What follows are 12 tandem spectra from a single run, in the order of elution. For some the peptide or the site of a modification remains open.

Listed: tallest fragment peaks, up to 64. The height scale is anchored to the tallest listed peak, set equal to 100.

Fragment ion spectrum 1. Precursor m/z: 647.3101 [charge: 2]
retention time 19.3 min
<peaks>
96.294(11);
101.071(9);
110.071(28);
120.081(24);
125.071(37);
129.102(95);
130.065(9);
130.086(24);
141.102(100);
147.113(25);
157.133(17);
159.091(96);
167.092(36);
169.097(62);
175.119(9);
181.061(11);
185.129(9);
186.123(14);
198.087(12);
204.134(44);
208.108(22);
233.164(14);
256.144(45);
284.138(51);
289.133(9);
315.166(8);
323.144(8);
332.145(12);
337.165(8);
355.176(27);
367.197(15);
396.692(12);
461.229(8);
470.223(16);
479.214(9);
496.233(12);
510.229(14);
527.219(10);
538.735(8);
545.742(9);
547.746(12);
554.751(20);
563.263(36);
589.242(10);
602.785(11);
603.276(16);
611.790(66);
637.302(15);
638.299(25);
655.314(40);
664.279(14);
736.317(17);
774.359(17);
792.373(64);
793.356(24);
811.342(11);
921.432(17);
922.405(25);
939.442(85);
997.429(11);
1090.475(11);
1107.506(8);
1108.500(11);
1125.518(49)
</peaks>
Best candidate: APWFHH(+57.02)QEGK (75%)
Annotation: 101.071 Imm-Q, 110.071 Imm-H, 120.081 Imm-F, 129.102 y1-H2O, 130.086 y1-NH3, 141.102 a2, 147.113 y1, 159.091 Imm-W, 169.097 b2, 186.123 y2-H2O, 204.134 y2, 256.144 PW-CO internal, 284.138 PW internal, 315.166 y3-H2O, 323.144 H(+57.02)Q internal, 332.145 HH(+57.02) internal, 337.165 b3-H2O, 355.176 b3, 396.692 y6++, 470.223 y7++, 479.214 FHH(+57.02) internal, 545.742 b8++, 554.751 y8-NH3++, 563.263 y8++, 589.242 HH(+57.02)QE internal, 602.785 y9-H2O++, 603.276 y9-NH3++, 611.790 y9++, 637.302 y5-H2O, 638.299 prec-H2O++, 655.314 y5, 774.359 y6-H2O, 792.373 y6, 921.432 y7-H2O, 939.442 y7, 1090.475 b8, 1107.506 y8-H2O, 1108.500 y8-NH3, 1125.518 y8

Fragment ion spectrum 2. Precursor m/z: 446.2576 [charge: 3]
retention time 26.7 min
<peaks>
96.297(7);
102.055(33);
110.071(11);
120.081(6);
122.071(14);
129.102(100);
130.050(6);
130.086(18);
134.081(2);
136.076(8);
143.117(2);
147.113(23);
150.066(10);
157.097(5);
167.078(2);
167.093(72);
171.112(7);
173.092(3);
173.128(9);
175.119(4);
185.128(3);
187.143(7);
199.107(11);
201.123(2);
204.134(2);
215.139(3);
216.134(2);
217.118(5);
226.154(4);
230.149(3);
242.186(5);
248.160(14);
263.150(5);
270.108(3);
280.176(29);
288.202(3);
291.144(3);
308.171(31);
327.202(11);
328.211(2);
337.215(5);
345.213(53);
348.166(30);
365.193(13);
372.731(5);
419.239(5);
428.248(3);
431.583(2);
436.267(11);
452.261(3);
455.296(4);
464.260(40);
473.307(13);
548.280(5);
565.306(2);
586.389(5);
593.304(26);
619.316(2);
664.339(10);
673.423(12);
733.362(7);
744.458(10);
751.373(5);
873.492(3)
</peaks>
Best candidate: (+57.02)-HLGVEASLKPTK (60%); or H(+57.02)LGVEASLKPTK (10%)
Annotation for the leading candidate: 102.055 Imm-E, 110.071 Imm-H, 129.102 y1-H2O, 130.086 y1-NH3, 143.117 LG-CO internal, 147.113 y1, 157.097 GV internal, 167.093 a1, 171.112 LG internal, 173.128 SL-CO internal, 199.107 PT internal, 201.123 SL internal, 226.154 KP internal, 230.149 y2-H2O, 242.186 LK internal, 248.160 y2, 280.176 a2, 308.171 b2, 327.202 y3-H2O, 328.211 y6-H2O++, 337.215 y6++, 345.213 y3, 365.193 b3, 372.731 y7++, 428.248 y8-H2O++, 436.267 a4, 455.296 y4-H2O, 464.260 b4, 473.307 y4, 565.306 a5, 586.389 y5, 593.304 b5, 664.339 b6, 673.423 y6, 733.362 b7-H2O, 744.458 y7, 751.373 b7

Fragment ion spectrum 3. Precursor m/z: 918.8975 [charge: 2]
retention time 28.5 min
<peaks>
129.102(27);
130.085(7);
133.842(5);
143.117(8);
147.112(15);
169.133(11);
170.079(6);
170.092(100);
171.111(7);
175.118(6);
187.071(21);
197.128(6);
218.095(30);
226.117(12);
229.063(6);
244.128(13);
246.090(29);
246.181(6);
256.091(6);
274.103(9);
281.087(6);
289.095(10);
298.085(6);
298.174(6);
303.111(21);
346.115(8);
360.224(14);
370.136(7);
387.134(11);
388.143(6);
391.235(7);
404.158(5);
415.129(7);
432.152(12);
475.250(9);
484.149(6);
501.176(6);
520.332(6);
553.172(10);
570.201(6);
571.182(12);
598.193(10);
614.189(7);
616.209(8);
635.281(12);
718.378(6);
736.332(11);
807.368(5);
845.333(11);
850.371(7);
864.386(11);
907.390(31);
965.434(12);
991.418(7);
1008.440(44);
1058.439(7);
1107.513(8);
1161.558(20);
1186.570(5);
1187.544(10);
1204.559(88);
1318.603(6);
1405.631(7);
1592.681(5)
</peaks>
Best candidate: (+57.02)-GMGESNPVTGNTC(+57.02)DNVK (50%); or GM(+57.02)GESNPVTGNTC(+57.02)DNVK (20%)
Annotation for the leading candidate: 129.102 y1-H2O, 130.085 y1-NH3, 147.112 y1, 169.133 PV-CO internal, 187.071 GE internal, 197.128 PV internal, 218.095 a2, 246.090 b2, 246.181 y2, 256.091 GES-H2O internal, 274.103 GES internal, 298.174 PVT internal, 303.111 b3, 360.224 y3, 388.143 GESN internal, 404.158 a4, 432.152 b4, 475.250 y4, 501.176 b5-H2O, 635.281 y5, 736.332 y6, 850.371 y7, 907.390 y8, 991.418 y9-NH3, 1008.440 y9, 1107.513 y10, 1187.544 y11-NH3, 1204.559 y11, 1318.603 y12, 1405.631 y13

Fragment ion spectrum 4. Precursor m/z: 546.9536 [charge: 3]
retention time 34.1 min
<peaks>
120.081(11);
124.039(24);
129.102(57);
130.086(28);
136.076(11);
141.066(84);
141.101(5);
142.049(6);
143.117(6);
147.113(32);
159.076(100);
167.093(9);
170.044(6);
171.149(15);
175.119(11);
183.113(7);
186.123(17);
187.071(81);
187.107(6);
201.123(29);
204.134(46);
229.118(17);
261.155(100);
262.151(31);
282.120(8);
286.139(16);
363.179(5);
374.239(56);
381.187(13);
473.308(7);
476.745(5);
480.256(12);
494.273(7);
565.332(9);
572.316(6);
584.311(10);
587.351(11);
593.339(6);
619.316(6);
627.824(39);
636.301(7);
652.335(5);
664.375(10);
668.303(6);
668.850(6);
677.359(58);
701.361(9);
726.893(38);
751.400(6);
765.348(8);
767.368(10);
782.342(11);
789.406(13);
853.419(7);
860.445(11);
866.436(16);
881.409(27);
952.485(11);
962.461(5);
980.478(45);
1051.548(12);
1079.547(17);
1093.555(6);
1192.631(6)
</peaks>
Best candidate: GEVVSH(+57.02)IASDNVLGGK (75%)
Annotation: 129.102 y1-H2O, 130.086 y1-NH3, 147.113 y1, 159.076 a2, 186.123 y2-H2O, 187.071 b2, 187.107 y2-NH3, 201.123 EV-CO internal, 204.134 y2, 229.118 EV internal, 261.155 y3, 282.120 SH(+57.02) internal, 286.139 b3, 363.179 VSH(+57.02)-H2O internal, 374.239 y4, 381.187 VSH(+57.02) internal, 473.308 y5, 480.256 VVSH(+57.02) internal, 494.273 VSH(+57.02)I internal, 584.311 y11++, 587.351 y6, 619.316 y12-NH3++, 627.824 y12++, 668.850 y13-NH3++, 677.359 y13++, 726.893 y14++, 789.406 y8, 860.445 y9

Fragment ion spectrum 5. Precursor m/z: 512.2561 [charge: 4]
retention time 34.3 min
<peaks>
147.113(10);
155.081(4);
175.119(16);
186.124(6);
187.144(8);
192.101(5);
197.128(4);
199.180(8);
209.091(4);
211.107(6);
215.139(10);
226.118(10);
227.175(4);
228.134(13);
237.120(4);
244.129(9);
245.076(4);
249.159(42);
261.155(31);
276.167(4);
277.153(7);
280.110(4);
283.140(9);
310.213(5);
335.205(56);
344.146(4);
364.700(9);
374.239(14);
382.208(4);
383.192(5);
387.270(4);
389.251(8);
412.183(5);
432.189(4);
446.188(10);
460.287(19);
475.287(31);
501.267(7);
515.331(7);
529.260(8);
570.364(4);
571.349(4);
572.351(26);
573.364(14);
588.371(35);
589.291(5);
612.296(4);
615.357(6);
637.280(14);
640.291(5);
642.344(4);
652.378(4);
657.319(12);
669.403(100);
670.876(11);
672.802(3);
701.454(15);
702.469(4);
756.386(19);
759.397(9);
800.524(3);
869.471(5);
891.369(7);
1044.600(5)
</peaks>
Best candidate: (+57.02)-AGTHDSHGAPLGDAEIALTR (20%); or AGTHDSH(+57.02)GAPLGDAEIALTR (10%); or AGTH(+57.02)DSHGAPLGDAEIALTR (10%)
Annotation for the leading candidate: 175.119 y1, 186.124 y3-H2O++, 276.167 y2, 389.251 y3, 446.188 b9++, 460.287 y4, 637.280 b13++, 642.344 y13++, 672.802 b14++, 891.369 b9

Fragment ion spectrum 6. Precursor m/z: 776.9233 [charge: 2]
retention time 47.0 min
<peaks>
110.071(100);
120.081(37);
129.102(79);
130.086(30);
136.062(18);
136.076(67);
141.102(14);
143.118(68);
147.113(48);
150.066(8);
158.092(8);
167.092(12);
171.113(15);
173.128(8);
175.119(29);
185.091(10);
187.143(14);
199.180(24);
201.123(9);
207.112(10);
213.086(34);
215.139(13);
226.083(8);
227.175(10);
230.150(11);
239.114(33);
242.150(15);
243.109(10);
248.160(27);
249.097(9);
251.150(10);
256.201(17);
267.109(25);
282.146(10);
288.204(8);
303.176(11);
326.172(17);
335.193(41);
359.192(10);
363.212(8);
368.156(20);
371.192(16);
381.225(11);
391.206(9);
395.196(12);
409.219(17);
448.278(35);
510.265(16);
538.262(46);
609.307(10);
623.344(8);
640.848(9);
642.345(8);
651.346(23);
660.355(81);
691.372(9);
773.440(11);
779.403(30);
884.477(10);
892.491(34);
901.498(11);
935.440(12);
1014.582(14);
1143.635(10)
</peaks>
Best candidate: GITHEIQIPDISTK isolated at M+1 (99%)
Modifications: none
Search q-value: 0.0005
Protein: Cytochrome c-552 (nrfA, P0ABL0)
Residues: 424-437
Taxon: Escherichia coli
Annotation: 110.071 Imm-H, 129.102 y1-H2O, 130.086 y1-NH3, 143.118 a2, 147.113 y1, 171.113 b2, 173.128 IS-CO internal, 185.091 PD-CO internal, 187.143 IT-CO internal, 201.123 IS internal, 213.086 PD internal, 215.139 IT internal, 230.150 y2-H2O, 239.114 TH internal, 242.150 IQ internal, 248.160 y2, 249.097 HE-H2O internal, 267.109 HE internal, 326.172 IPD internal, 335.193 y3, 368.156 THE internal, 371.192 EIQ internal, 381.225 a4, 391.206 b4-H2O, 409.219 b4, 448.278 y4, 510.265 a5, 538.262 b5, 640.848 y11++, 642.345 y6-H2O, 651.346 b6, 660.355 y6, 691.372 y12++, 773.440 y7, 779.403 b7, 884.477 y8-NH3, 892.491 b8, 901.498 y8, 1014.582 y9, 1143.635 y10

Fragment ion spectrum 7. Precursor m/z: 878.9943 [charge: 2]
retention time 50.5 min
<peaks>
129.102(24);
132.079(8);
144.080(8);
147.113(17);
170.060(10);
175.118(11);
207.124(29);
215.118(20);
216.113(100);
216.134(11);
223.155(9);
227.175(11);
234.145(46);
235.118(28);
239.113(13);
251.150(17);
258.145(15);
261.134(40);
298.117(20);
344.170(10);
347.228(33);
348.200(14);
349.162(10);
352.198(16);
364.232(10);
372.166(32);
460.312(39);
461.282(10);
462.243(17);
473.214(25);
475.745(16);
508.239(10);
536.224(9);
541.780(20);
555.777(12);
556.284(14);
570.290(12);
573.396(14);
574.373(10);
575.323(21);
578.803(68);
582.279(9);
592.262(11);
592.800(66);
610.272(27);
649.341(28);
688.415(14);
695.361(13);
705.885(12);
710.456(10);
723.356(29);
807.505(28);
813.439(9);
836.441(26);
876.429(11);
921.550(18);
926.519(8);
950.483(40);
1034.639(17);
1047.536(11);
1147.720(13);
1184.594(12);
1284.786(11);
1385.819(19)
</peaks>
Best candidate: (+57.02)-WQTHLINPHIILSK (70%)
Annotation: 129.102 y1-H2O, 147.113 y1, 207.124 PH-CO internal, 216.113 a1, 216.134 y2-H2O, 223.155 HL-CO internal, 227.175 LI internal, 234.145 y2, 235.118 PH internal, 239.113 TH internal, 251.150 HL internal, 344.170 a2, 347.228 y3, 348.200 PHI internal, 349.162 NPH internal, 352.198 THL internal, 364.232 HLI internal, 372.166 b2, 460.312 y4, 461.282 y8++, 462.243 INPH internal, 473.214 b3, 475.745 b7++, 573.396 y5, 574.373 PHIIL internal, 582.279 a4, 592.262 b4-H2O, 592.800 b9++, 610.272 b4, 649.341 b10++, 695.361 a5, 705.885 b11++, 710.456 y6, 723.356 b5, 807.505 y7, 836.441 b6, 921.550 y8, 950.483 b7, 1034.639 y9, 1047.536 b8, 1147.720 y10, 1184.594 b9, 1284.786 y11, 1385.819 y12

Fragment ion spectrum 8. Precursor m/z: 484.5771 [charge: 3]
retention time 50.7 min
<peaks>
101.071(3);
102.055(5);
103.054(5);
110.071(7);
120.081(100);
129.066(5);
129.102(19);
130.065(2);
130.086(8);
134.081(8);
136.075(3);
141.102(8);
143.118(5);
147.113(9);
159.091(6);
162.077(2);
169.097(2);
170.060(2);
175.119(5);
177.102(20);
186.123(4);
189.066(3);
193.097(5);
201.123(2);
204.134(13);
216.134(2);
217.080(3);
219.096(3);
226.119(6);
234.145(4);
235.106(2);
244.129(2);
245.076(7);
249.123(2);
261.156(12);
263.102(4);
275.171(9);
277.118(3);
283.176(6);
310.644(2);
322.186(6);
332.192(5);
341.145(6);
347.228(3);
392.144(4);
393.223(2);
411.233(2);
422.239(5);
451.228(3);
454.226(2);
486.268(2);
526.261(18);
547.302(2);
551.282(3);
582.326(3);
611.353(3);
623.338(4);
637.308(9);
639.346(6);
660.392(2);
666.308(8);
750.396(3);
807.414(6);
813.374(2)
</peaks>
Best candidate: no peptide assigned

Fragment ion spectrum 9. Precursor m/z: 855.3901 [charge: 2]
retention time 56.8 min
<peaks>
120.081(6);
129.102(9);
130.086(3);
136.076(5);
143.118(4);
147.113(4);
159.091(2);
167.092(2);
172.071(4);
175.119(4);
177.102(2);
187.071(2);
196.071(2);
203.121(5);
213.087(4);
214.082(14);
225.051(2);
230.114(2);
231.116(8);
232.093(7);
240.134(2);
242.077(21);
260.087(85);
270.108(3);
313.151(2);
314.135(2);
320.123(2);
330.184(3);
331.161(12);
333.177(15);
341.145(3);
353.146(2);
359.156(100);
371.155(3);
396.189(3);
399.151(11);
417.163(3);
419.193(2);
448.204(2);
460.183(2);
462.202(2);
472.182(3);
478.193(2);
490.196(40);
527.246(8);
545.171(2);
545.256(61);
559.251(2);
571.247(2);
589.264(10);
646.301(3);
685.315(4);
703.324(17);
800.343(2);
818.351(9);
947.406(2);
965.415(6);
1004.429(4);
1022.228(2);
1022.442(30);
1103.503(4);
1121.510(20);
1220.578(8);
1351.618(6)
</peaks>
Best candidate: (+57.02)-SDVMVVGFDGTPDGEK (75%)
Annotation: 120.081 Imm-F, 129.102 y1-H2O, 130.086 y1-NH3, 147.113 y1, 187.071 GE internal, 203.121 VM-CO internal, 213.087 PD internal, 231.116 VM internal, 232.093 a2, 242.077 b2-H2O, 260.087 b2, 270.108 PDG internal, 314.135 TPD internal, 320.123 GFD internal, 330.184 VMV internal, 331.161 a3, 333.177 y3, 341.145 b3-H2O, 359.156 b3, 371.155 DGTP internal, 399.151 PDGE internal, 419.193 VGFD internal, 448.204 y4, 462.202 a4, 472.182 b4-H2O, 490.196 b4, 527.246 y5-H2O, 545.256 y5, 589.264 b5, 646.301 y6, 685.315 y7-H2O, 703.324 y7, 800.343 y8-H2O, 818.351 y8, 947.406 y9-H2O, 965.415 y9, 1004.429 y10-H2O, 1022.442 y10, 1103.503 y11-H2O, 1121.510 y11, 1220.578 y12, 1351.618 y13

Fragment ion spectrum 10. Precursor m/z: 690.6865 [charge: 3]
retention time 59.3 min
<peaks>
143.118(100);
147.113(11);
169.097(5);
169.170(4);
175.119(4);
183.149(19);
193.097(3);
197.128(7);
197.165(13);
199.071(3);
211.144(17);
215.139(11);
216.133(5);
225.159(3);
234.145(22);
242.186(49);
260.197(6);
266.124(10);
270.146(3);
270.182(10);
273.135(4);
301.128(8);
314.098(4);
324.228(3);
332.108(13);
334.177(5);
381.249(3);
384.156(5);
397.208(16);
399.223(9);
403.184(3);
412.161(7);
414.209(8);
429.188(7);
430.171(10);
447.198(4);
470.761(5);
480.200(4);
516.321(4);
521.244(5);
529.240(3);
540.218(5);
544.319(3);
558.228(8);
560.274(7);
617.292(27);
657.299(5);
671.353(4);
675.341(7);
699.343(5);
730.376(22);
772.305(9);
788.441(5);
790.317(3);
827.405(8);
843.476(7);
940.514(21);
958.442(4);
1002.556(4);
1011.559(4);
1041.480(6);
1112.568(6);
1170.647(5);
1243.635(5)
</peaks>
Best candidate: (+57.02)-LVEYHQMTAPLIGYYSK (75%)
Annotation: 143.118 a1, 147.113 y1, 169.097 AP internal, 183.149 PL-CO internal, 211.144 PL internal, 216.133 y2-H2O, 234.145 y2, 242.186 a2, 266.124 HQ internal, 270.146 TAP internal, 270.182 b2, 273.135 YH-CO internal, 301.128 YH internal, 324.228 PLI internal, 334.177 IGY internal, 381.249 PLIG internal, 384.156 GYY internal, 397.208 y3, 399.223 b3, 412.161 EYH-H2O internal, 414.209 b6++, 429.188 YHQ internal, 430.171 EYH internal, 470.761 y8++, 521.244 b8-H2O++, 529.240 VEYH internal, 558.228 EYHQ internal, 560.274 y4, 617.292 y5, 671.353 a5, 699.343 b5, 730.376 y6, 827.405 b6, 940.514 y8, 958.442 b7, 1011.559 y9, 1041.480 b8-H2O, 1243.635 y11

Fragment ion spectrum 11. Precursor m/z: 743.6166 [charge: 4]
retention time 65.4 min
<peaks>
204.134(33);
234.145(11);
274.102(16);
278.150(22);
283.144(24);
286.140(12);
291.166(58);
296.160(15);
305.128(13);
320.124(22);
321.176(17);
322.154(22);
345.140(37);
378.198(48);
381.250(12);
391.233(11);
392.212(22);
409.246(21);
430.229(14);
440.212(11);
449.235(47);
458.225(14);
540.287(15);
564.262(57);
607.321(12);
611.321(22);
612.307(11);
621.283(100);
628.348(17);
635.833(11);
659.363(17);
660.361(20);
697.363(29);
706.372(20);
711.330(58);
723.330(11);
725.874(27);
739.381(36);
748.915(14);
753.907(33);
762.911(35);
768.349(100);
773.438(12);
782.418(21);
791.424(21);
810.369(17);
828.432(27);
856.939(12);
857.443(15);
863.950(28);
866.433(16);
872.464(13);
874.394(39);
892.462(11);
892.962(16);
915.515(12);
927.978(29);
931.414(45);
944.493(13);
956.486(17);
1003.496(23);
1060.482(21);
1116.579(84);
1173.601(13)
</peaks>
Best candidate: no peptide assigned

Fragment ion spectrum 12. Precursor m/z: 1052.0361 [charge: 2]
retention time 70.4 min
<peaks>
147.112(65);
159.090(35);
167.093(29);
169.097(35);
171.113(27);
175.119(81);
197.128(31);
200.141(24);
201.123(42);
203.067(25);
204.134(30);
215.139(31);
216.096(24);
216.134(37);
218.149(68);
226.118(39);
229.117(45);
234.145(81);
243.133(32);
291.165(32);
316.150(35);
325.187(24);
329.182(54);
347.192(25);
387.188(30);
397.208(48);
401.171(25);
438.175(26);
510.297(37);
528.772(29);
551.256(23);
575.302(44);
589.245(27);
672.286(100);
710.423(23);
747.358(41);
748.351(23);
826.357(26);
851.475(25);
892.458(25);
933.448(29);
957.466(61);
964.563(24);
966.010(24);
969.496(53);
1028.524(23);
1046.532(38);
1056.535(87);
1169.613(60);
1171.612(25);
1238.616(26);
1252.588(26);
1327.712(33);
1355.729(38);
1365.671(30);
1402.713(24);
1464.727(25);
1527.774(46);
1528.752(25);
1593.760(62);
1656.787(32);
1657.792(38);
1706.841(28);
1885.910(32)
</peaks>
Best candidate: SDLSADINEH(+57.02)LIVELYSK (65%); or SDLSADINE(+57.02)HLIVELYSK (10%)
Annotation for the leading candidate: 147.112 y1, 203.067 b2, 216.134 y2-H2O, 234.145 y2, 316.150 b3, 387.188 DLSA internal, 397.208 y3, 438.175 NEH(+57.02) internal, 510.297 y4, 551.256 INEH(+57.02) internal, 589.245 b6, 851.475 y7, 964.563 y8, 1252.588 b11, 1365.671 b12, 1464.727 b13, 1593.760 b14, 1706.841 b15

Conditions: Organism: Escherichia coli. Proteolysis: trypsin. The instrument in this experiment was Q Exactive; ions were fragmented by HCD.